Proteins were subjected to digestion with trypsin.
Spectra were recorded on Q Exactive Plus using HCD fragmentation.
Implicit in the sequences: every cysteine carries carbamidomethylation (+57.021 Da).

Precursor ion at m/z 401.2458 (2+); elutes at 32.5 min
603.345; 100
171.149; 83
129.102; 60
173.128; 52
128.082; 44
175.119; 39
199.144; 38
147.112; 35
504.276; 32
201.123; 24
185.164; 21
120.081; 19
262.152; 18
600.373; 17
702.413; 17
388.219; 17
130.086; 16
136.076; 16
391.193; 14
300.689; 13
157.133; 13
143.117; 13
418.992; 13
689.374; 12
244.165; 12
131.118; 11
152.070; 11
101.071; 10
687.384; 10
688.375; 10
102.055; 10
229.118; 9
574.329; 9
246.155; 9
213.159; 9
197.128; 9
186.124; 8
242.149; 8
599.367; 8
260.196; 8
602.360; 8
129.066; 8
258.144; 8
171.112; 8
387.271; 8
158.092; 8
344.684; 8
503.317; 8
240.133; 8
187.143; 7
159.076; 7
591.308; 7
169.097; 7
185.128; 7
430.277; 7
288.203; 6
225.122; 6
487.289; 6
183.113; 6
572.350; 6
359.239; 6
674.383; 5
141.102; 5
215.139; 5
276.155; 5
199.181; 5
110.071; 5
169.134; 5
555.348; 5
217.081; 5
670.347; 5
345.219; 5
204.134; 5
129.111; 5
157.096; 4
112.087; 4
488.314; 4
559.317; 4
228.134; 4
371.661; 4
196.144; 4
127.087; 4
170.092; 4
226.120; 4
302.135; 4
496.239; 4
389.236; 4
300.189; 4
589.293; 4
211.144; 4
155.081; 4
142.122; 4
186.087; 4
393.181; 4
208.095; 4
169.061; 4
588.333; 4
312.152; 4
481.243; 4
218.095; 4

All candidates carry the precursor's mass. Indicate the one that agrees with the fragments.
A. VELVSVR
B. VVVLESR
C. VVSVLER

Option B, VVVLESR.

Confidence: 0.99
Annotation:
- Imm-E, 102.055
- Imm-R-NH3, 112.087
- y(1)-NH3, 158.092
- a(2), 171.149
- y(1), 175.119
- b(2), 199.144
- y(2), 262.152
- y(3), 391.193
- y(4), 504.276
- y(5), 603.345
- y(6), 702.413